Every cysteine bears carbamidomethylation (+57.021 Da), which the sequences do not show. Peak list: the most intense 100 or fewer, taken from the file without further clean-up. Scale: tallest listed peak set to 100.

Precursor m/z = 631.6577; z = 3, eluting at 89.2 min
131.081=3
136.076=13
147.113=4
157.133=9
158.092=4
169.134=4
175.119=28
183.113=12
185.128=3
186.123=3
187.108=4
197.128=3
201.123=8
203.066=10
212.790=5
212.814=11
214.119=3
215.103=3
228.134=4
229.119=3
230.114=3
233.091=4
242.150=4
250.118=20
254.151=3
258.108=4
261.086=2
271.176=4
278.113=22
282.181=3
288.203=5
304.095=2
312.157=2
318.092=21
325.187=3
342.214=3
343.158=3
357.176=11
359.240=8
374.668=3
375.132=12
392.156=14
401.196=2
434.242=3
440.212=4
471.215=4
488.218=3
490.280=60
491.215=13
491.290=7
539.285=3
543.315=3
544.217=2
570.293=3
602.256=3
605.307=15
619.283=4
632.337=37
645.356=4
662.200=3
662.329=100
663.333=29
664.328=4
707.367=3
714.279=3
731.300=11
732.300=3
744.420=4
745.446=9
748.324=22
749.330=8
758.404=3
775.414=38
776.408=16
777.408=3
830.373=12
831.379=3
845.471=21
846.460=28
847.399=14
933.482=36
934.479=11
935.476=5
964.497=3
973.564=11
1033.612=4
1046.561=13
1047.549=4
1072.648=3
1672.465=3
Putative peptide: NYNVQEVLSALGDMAIR, probability 0.99
Mods: none
Error: +2.7 ppm
Matched intensity: 66%
Cleavages seen: 13 of 16
Species: Dreissena polymorpha
Measured neutral mass: 1891.951 Da
Order not fixed by the main ion series: N1-Y2, V4-Q5, S9-A10
Interpreted peaks:
136.076 → imm Y
157.133 → internal AL-CO
158.092 → y1-NH3
175.119 → y1
183.113 → internal LS-H2O
185.128 → internal AL
186.123 → internal NV-CO
201.123 → internal LS
214.119 → internal NV
228.134 → internal VQ
229.119 → internal EV
230.114 → internal QE-CO
242.150 → internal ALG
250.118 → a2
258.108 → internal QE
261.086 → b2-NH3
271.176 → y2-NH3
278.113 → b2
288.203 → y2
304.095 → internal GDM
342.214 → y3-NH3
357.176 → internal VQE
359.240 → y3
375.132 → b3-NH3
392.156 → b3
490.280 → y4
539.285 → y15+++
602.256 → b5-NH3
605.307 → y5
619.283 → b5
662.329 → y6
663.333 → y6 isotope
731.300 → b6-NH3
732.300 → b6-NH3 isotope
748.324 → b6
749.330 → b6 isotope
775.414 → y7
830.373 → b7-NH3
831.379 → b7-NH3 isotope
847.399 → b7
933.482 → y9
934.479 → y9 isotope
935.476 → y9 2nd isotope
1046.561 → y10

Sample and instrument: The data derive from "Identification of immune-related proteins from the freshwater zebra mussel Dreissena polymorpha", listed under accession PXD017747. Source organism: Dreissena polymorpha. Proteins were digested with trypsin. Tandem mass spectra were obtained on Q Exactive HF.